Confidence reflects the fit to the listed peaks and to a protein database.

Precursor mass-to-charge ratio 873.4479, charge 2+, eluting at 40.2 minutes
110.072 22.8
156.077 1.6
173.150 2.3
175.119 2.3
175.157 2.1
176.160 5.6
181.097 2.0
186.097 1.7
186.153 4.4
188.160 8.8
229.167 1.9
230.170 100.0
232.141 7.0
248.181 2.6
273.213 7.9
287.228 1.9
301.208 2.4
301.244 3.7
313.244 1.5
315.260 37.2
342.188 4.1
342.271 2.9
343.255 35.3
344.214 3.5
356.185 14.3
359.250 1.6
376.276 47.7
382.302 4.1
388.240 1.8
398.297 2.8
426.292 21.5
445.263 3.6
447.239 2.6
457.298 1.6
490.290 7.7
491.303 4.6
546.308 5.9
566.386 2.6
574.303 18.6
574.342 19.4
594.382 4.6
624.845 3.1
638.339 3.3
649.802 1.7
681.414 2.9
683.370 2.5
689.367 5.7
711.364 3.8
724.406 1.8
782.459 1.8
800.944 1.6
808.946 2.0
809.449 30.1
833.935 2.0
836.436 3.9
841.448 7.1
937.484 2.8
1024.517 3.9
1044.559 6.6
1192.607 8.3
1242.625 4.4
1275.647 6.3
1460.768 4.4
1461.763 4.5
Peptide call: [TMT6plex]-IM[Oxidation]PASTFDM[Oxidation]DK[TMT6plex] [very likely]
Calculated mass: 1744.8781 Da
Precursor mass error: +1.8 ppm
Source protein: Carnosine N-methyltransferase (Carnmt1, Q80UY1)
Taxon: Mus musculus
Precursor neutral mass: 1744.881 Da
Order not shown by the fragments: P3-D8
Fragment ions:
110.072 22.8 (n/a)
156.077 1.6 (n/a)
173.150 2.3 (n/a)
175.119 2.3 (n/a)
175.157 2.1 (n/a)
176.160 5.6 (n/a)
181.097 2.0 (n/a)
186.097 1.7 (n/a)
186.153 4.4 (n/a)
188.160 8.8 (n/a)
229.167 1.9 (n/a)
230.170 100.0 (whole tag)
232.141 7.0 (n/a)
248.181 2.6 (n/a)
273.213 7.9 (n/a)
287.228 1.9 (n/a)
301.208 2.4 (n/a)
301.244 3.7 (n/a)
313.244 1.5 (n/a)
315.260 37.2 (a1)
342.188 4.1 (n/a)
342.271 2.9 (n/a)
343.255 35.3 (b1)
344.214 3.5 (n/a)
356.185 14.3 (n/a)
359.250 1.6 (y1-NH3)
376.276 47.7 (y1)
382.302 4.1 (n/a)
388.240 1.8 (n/a)
398.297 2.8 (n/a)
426.292 21.5 (b2-CH4SO)
445.263 3.6 (n/a)
447.239 2.6 (n/a)
457.298 1.6 (n/a)
490.290 7.7 (b2)
491.303 4.6 (y2)
546.308 5.9 (n/a)
566.386 2.6 (n/a)
574.303 18.6 (n/a)
574.342 19.4 (y3-CH4SO)
594.382 4.6 (b4-CH4SO)
624.845 3.1 (n/a)
638.339 3.3 (y3)
649.802 1.7 (n/a)
681.414 2.9 (b5-CH4SO)
683.370 2.5 (n/a)
689.367 5.7 (y4-CH4SO)
711.364 3.8 (n/a)
724.406 1.8 (n/a)
782.459 1.8 (b6-CH4SO)
800.944 1.6 (n/a)
808.946 2.0 (n/a)
809.449 30.1 (n/a)
833.935 2.0 (n/a)
836.436 3.9 (y5-CH4SO)
841.448 7.1 (prec-CH4SO 2+)
937.484 2.8 (y6-CH4SO)
1024.517 3.9 (y7-CH4SO)
1044.559 6.6 (b8-CH4SO)
1192.607 8.3 (y9-CH4SO)
1242.625 4.4 (n/a)
1275.647 6.3 (n/a)
1460.768 4.4 (n/a)
1461.763 4.5 (n/a)

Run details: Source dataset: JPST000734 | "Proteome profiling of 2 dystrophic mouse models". Source species: Mus musculus. The enzyme used for digestion was trypsin. The instrument in this experiment was Q Exactive; ions were fragmented by HCD.